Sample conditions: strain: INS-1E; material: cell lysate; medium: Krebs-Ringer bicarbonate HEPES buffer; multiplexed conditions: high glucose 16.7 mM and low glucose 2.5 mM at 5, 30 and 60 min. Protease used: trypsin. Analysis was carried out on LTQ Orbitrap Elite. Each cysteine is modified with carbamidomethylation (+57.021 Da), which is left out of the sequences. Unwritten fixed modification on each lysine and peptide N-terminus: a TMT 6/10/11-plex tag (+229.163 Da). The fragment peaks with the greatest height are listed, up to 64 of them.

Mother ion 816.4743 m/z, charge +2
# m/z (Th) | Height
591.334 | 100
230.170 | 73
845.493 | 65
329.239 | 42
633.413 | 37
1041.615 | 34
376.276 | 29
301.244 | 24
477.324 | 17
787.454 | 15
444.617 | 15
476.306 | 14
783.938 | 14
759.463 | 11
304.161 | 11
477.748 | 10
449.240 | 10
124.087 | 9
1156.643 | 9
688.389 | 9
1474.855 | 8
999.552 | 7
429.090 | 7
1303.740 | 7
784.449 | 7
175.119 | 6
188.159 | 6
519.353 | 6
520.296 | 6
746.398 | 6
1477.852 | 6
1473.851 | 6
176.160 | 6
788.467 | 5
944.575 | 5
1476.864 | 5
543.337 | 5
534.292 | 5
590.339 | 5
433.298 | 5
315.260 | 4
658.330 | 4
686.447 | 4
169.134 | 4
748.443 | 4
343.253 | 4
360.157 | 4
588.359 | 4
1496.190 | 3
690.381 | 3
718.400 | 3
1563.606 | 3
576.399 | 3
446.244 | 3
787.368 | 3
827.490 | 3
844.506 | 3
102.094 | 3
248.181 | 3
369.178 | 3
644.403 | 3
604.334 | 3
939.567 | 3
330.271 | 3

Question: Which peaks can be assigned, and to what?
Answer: 376.276 y1 +K, 477.324 y2 +T, 633.413 y4 +GV, 748.443 y5 +D, 845.493 y6 +P, 1041.615 y8 +PV, 1156.643 y9 +D, 329.239 b1 +V, 476.306 b2 +F, 591.334 b3 +D, 688.389 b4 +P, 787.454 b5 +V, 827.490 y6-18, 301.244 a1, 759.463 a5, 360.157 int. FDP, 369.178 int. VPDG, 230.170 intact tag

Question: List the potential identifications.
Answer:
1) VFDPVPDGVTK (prob. 99%)